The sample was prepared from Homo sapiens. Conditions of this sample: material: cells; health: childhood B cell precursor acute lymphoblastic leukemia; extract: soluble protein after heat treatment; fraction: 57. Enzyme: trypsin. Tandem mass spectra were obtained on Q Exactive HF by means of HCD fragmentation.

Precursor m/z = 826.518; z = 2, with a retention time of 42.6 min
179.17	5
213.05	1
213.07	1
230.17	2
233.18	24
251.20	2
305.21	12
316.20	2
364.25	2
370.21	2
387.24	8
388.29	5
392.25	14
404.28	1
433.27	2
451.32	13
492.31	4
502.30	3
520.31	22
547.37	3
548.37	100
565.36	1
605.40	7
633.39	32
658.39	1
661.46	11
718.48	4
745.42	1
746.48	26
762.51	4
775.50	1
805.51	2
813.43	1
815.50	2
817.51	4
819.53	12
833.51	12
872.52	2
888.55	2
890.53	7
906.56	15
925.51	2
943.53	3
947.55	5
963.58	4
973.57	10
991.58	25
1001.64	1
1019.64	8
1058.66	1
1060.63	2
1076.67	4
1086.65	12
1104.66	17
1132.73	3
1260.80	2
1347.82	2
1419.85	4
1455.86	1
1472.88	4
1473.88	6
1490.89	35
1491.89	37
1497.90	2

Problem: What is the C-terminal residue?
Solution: K, lysine.

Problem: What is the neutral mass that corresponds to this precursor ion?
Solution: Computed: 1651.021 Da. Method: (m/z − 1.00728) × 2.

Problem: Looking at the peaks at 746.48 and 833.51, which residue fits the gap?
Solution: Taking the difference yields 87.03, in agreement with serine (S), residue mass 87.03.

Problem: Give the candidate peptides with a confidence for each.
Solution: (tmtpro)-SQLLSGTLPK(tmtpro)
P(correct): 95%

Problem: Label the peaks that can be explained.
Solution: 305.21 whole tag, 364.25 a1, 392.25 b1, 451.32 y1, 492.31 a2, 502.30 b2-H2O, 520.31 b2, 548.37 y2, 605.40 a3, 633.39 b3, 661.46 y3, 718.48 a4, 746.48 b4, 762.51 y4, 805.51 a5, 815.50 b5-H2O, 817.51 precursor-H2O^2, 819.53 y5, 833.51 b5, 872.52 b6-H2O, 888.55 y6-H2O, 890.53 b6, 906.56 y6, 963.58 a7, 973.57 b7-H2O, 991.58 b7, 1001.64 y7-H2O, 1019.64 y7, 1076.67 a8, 1086.65 b8-H2O, 1104.66 b8, 1132.73 y8, 1260.80 y9

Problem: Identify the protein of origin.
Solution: Dedicator of cytokinesis protein 2 (DOCK2, Q92608), residues 129 to 138; number of other genes with the same peptide: 1.

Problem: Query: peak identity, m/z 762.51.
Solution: What appears at m/z 762.51 is y4, namely the last 4 residues (TLPK), charge 1+.